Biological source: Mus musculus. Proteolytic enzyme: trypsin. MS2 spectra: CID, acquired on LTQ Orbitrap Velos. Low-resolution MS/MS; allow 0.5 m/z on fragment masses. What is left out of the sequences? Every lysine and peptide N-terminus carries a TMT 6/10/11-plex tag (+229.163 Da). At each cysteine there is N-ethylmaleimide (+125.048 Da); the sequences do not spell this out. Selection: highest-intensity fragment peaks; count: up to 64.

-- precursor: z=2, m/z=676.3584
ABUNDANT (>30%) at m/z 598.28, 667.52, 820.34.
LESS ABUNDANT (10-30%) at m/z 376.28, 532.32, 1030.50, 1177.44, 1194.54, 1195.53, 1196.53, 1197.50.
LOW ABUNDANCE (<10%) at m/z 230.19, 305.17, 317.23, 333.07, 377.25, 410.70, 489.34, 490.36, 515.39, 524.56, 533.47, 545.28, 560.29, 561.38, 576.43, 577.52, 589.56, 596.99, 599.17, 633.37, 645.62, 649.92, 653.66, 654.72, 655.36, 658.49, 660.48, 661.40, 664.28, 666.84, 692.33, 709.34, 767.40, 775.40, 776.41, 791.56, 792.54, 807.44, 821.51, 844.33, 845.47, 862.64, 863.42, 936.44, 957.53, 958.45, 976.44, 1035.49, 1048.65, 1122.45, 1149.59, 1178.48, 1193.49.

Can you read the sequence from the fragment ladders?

Neutral mass 1350.702 Da (precursor m/z 676.3584, 2+).

y ions in order from the C-terminus, measured from water plus a proton (19.018):
y? 532.32: +513.30 = a gap (could be K(+229.16) + R, in either order)
y? 660.48: +128.16 = Q
y? 807.44: +146.96 = F
y? 1035.49: +228.05 = C(+125.05)
Delta (MH+ - last y): 316.22 = S with the terminal +229.16

Beginning at a proton (1.007), read the b ions from the N-terminus:
b1 317.23: +316.22 = S with the terminal +229.16
b2 545.28: +228.05 = C(+125.05)
b3 692.33: +147.05 = F
b4 820.34: +128.01 = Q
b6 1030.50: +210.16 = a gap (could be L/I + P, in either order)
b7 1177.44: +146.94 = F
The gap from the last b ion to the whole peptide (MH+, less water) is 156.26, which corresponds to R

Result: SCFQ(210.16 Da)FR, incomplete where a mass is shown.

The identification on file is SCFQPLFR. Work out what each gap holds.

The gap of 210.16 is PL, calculated 210.137.
Peptide mass: 1350.696 Da (calculated).

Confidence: 99%
Ions assigned:
y2-NH3: 305.17
b1: 317.23
y4: 532.32
y4 13C: 533.47
b2: 545.28
y5: 660.48
a3: 664.28
p-H2O^2: 667.52
b3: 692.33
y6: 807.44
b4: 820.34
b4 13C: 821.51
b6: 1030.50
y7: 1035.49
a7: 1149.59
b7: 1177.44
b7 13C: 1178.48